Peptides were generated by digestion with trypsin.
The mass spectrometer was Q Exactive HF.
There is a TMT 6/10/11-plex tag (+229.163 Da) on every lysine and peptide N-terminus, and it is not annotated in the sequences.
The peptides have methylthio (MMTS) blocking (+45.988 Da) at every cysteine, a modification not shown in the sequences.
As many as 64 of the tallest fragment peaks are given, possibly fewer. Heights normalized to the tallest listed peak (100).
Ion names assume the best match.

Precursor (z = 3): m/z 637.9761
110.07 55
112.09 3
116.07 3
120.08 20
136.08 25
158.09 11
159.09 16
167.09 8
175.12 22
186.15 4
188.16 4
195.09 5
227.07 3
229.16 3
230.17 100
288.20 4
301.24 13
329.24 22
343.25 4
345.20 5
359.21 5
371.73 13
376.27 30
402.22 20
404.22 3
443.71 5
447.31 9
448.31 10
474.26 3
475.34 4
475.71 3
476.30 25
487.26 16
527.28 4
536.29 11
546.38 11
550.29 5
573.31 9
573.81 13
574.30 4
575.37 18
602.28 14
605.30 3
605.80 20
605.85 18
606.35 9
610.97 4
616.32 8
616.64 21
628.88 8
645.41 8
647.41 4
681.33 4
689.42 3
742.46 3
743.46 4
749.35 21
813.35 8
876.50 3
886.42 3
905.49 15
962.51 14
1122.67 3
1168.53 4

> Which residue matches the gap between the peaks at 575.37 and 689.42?
A difference of 114.05 is observed; it matches asparagine (N), residue mass 114.04.

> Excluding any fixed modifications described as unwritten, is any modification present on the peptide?
Yes, the following: oxidation on M11.

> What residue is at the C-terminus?
R, arginine.

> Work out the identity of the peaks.
175.12	y1
404.22	y4
813.35	y7
475.71	y8^2+
329.24	b1
476.30	b2
575.37	b3
689.42	b4
905.49	b6
962.51	b7
550.29	b8^2+
681.33	b10^2+
158.09	y1-NH3
487.26	y5-CH4SO
602.28	y6-CH4SO
749.35	y7-CH4SO
443.71	y8-CH4SO^2+
301.24	a1
448.31	a2
616.64	prec-CH4SO^3+
110.07	immonium H
112.09	immonium R-NH3
120.08	immonium F
230.17	tag ion

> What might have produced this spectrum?
- VFVNTDGHFDM(+15.99)ATGR, 0.99

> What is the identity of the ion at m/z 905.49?
At m/z 905.49 the ion is b6, which denotes the first 6 residues (VFVNTD), charge 1+.

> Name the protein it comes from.
Complement C1q tumor necrosis factor-related protein 6 (C1qtnf6, Q3T1I2, Rattus norvegicus), residues 153 to 167.